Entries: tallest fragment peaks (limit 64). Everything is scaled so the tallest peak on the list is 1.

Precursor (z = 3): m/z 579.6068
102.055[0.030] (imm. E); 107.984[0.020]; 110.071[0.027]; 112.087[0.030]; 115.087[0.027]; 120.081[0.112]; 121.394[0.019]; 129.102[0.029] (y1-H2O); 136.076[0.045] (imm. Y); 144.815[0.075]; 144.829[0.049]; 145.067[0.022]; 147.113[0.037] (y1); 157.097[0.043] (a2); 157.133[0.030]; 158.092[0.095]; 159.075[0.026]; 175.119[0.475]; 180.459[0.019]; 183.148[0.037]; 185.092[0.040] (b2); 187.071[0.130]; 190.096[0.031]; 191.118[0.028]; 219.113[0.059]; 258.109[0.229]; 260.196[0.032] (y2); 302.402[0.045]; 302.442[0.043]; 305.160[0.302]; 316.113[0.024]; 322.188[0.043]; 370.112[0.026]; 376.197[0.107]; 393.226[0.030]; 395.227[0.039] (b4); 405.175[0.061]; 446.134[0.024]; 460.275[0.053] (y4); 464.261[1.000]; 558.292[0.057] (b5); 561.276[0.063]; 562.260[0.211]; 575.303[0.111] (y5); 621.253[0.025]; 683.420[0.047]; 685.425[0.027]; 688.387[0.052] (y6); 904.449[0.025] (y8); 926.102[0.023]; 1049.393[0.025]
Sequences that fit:
  SPPLYC[Carbamidomethyl]DSEIDAELK (0.90)
Molecular formula: C75H117N17O28S
Theoretical neutral mass: 1735.7975 Da
Precursor error: +0.6 ppm
Protein: Vitamin D-binding protein (GC, P02774)
Protein's organism: Homo sapiens
Specificity: one end was not made by the enzyme
Stretches of unproven order: S1-P2, P3-L4, C6-D7, S8-E9, A12-E13

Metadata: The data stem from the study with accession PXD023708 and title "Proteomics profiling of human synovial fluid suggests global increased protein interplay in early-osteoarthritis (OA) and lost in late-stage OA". The sample analysed here came from Homo sapiens. Sample details: material: synovial fluid; clinical group: knee osteoarthritis. The protease here was trypsin. MS/MS on Q Exactive HF-X, fragmentation by HCD.